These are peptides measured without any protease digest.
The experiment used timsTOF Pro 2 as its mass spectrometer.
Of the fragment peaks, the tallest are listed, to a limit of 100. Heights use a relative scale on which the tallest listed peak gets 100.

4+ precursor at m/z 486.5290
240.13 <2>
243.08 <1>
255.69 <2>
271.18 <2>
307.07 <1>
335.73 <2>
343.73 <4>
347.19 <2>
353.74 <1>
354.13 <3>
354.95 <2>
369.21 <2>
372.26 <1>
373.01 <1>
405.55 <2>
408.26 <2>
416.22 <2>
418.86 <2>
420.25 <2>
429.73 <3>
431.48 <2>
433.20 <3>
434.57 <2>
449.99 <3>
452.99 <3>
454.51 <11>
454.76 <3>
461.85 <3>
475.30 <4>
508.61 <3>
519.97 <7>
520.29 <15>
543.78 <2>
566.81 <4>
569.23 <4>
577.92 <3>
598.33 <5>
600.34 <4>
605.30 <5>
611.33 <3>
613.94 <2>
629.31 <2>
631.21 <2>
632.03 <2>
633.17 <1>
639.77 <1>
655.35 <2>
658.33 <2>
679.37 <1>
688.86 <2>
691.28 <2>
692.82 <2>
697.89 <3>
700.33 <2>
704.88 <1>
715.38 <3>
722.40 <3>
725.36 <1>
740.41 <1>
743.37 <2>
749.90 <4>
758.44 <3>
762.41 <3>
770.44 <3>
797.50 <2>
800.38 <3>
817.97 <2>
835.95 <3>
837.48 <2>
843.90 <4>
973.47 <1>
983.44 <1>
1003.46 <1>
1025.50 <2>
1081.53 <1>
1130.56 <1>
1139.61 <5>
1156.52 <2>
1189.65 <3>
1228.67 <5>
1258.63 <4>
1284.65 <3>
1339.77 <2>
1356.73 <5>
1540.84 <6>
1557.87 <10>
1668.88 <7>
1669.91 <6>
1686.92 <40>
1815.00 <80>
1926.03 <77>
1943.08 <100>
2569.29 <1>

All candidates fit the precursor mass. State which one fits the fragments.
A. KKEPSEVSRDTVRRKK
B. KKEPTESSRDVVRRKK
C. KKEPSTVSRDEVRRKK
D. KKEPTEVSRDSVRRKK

Option C. Matched ions (b and y): 8 for A, 8 for B, 10 for C and 8 for D.

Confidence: 0.99
Annotation:
343.73,y5++
369.21,b3-NH3
408.26,y6++
420.25,b8-H2O++
454.51,y15++++
454.76,y15++++ 13C
519.97,y13+++
629.31,b11++
722.40,y12-NH3++
770.44,b7
797.50,y6-H2O
1356.73,b12
1540.84,y13-NH3
1557.87,y13
1668.88,b14
1669.91,y14-NH3
1686.92,y14
1815.00,y15
1943.08,precursor